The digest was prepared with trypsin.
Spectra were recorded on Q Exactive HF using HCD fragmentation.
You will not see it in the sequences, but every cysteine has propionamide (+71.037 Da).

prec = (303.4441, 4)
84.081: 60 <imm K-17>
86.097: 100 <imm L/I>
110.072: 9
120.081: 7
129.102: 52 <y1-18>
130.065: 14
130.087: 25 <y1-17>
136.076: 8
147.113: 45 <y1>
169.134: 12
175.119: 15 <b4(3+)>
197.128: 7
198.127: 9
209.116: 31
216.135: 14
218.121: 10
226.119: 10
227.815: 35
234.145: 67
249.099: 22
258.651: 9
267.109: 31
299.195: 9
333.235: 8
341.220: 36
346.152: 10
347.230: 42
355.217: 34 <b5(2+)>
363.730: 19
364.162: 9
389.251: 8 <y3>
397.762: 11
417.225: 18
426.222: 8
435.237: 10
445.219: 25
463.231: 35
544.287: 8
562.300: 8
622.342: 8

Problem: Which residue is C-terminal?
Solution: Lysine (K).

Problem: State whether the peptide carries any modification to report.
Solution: The answer is no.

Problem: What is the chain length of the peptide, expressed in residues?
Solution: Peptide length = 9 residues.

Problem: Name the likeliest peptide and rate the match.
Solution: RIRPWINKK [secure, 98%]